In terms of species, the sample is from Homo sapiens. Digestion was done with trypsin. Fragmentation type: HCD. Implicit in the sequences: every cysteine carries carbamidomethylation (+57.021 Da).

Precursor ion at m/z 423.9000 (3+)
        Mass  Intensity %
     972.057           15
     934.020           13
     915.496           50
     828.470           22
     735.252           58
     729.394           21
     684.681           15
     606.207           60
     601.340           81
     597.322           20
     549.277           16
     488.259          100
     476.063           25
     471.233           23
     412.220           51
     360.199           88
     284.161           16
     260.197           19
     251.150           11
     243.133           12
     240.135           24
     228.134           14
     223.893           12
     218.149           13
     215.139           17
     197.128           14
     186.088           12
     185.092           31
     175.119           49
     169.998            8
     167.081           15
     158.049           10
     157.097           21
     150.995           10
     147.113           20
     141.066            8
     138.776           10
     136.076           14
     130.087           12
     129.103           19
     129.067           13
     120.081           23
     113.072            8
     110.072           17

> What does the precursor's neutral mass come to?
Take the m/z, subtract 1.00728, multiply what remains by 3, and you get 1268.678 Da.

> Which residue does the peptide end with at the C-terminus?
Arginine (R)

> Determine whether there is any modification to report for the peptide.
No, nothing to report.

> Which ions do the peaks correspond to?
mz,ion
141.066,b2-H2O
157.097,internal PS-CO
167.081,internal PS-H2O
175.119,y1
185.092,internal PS
186.088,internal QG
197.128,internal VP
228.134,internal VQ
240.135,b3-H2O
284.161,internal SVP
360.199,y3
412.220,internal PSVQ
471.233,y4-NH3
488.259,y4
601.340,y5
729.394,y6
828.470,y7
915.496,y8

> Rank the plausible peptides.
1) ASVPSVQIQGQR 0.99